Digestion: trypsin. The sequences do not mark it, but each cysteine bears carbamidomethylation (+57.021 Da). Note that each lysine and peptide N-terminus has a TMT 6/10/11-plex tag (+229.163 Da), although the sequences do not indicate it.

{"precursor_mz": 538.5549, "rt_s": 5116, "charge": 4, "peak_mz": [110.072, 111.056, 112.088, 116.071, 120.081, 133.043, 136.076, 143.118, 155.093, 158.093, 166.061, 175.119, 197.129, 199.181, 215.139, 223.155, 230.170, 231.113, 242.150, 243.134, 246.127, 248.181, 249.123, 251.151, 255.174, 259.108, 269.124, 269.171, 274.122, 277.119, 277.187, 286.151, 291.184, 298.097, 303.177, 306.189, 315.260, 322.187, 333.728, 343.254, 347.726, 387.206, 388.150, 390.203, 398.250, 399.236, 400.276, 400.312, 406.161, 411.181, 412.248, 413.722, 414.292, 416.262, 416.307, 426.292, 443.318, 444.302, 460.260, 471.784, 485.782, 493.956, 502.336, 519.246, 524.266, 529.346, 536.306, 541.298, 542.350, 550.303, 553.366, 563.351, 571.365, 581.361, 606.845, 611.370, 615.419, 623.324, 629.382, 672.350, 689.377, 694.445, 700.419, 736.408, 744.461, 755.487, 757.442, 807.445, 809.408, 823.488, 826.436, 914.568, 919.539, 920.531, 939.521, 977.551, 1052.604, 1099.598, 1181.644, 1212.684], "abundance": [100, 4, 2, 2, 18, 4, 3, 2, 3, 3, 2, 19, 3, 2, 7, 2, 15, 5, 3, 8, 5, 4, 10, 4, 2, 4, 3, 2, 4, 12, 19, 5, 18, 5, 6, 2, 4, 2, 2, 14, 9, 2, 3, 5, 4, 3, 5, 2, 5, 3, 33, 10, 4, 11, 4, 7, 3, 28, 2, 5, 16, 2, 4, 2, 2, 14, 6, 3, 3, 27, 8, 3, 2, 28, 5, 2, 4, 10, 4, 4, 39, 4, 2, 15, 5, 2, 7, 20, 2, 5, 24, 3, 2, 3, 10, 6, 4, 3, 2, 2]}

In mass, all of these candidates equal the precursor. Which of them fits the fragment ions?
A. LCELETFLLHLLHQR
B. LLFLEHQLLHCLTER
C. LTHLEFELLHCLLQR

Candidate C, LTHLEFELLHCLLQR. Matched b and y ions: 5 for A, 2 for B and 23 for C.

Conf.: high, 99%
Annotation: 175.119 [y1], 303.177 [y2], 416.262 [y3], 529.346 [y4], 689.377 [y5], 826.436 [y6], 413.722 [y6^2], 939.521 [y7], 1052.604 [y8], 1181.644 [y9], 343.254 [b1], 444.302 [b2], 581.361 [b3], 291.184 [b3^2], 694.445 [b4], 347.726 [b4^2], 823.488 [b5], 412.248 [b5^2], 485.782 [b6^2], 1099.598 [b7], 550.303 [b7^2], 1212.684 [b8], 606.845 [b8^2], 158.093 [y1-NH3], 286.151 [y2-NH3], 398.250 [y3-H2O], 399.236 [y3-NH3], 672.350 [y5-NH3], 809.408 [y6-NH3], 426.292 [b2-H2O], 563.351 [b3-H2O], 541.298 [b7-H2O^2], 315.260 [a1], 416.307 [a2], 553.366 [a3], 215.139 [LE-CO internal], 223.155 [HL-CO internal], 242.150 [LQ internal], 243.134 [LE internal], 246.127 [CL-CO internal], 249.123 [EF-CO internal], 251.151 [HL internal], 259.108 [EF-H2O internal], 274.122 [CL internal], 277.119 [EF internal], 298.097 [HC internal], 387.206 [CLL internal], 388.150 [EFE-H2O internal], 390.203 [LEF internal], 406.161 [EFE internal], 411.181 [LHC internal], 519.246 [LEFE internal], 524.266 [LLHC internal], 110.072 [imm(H)], 112.088 [imm(R-NH3)], 120.081 [imm(F)], 133.043 [imm(C(cam))], 230.170 [tag ion]